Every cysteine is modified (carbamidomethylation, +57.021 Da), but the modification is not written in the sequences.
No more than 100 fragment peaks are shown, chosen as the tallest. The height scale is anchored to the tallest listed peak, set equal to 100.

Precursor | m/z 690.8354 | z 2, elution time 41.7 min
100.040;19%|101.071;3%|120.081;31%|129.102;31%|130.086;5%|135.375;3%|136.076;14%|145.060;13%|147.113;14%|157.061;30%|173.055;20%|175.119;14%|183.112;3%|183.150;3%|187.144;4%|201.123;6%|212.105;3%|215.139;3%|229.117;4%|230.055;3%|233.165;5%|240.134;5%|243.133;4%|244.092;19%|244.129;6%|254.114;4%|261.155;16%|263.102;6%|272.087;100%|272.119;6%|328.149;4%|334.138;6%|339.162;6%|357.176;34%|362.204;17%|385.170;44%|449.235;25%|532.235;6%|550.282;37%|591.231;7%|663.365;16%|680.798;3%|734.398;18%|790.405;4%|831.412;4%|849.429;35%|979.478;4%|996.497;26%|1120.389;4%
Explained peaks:
ion	m/z
y1 +K	147.113
y2 +N	261.155
y3 +T	362.204
y4 +S	449.235
y5 +T	550.282
y6 +I	663.365
y7 +A	734.398
y8 +D	849.429
y9 +F	996.497
b1 +[Acetyl]-G	100.040
b2 +G	157.061
b3 +D	272.087
b4 +L	385.170
b5 +F	532.235
y1-H2O	129.102
y1-NH3	130.086
y2-NH3	244.129
y8-H2O	831.412
y9-NH3	979.478
a3	244.092
a4	357.176
GD-CO internal	145.060
GD internal	173.055
IT-CO internal	187.144
DL-CO internal	201.123
IT internal	215.139
DL internal	229.117
FD internal	263.102
FDA internal	334.138
imm F	120.081
Possible peptides:
1. [Acetyl]-GGDLFDAITSTNK	0.99
PTMs: acetylation on the N-terminus; Elemental formula: C59H93N15O23; Calculated mass: 1379.6569 Da; Mass error: -0.5 ppm; Explained intensity: 86%; Bond coverage: 12 of 12; Source protein: Serine/threonine-protein kinase DCLK1 (DCLK1, O15075); Protein positions: 470-482; Precursor neutral mass: 1379.656 Da

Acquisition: The specimen is from Homo sapiens. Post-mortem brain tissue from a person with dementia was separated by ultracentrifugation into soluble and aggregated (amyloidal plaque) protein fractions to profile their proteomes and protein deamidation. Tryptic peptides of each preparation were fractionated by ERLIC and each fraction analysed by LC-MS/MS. Sample conditions: run type: fraction series; material: post-mortem brain tissue; clinical group: dementia; fraction: ERLIC fraction 14. The sample was digested using trypsin. Frag. method: HCD.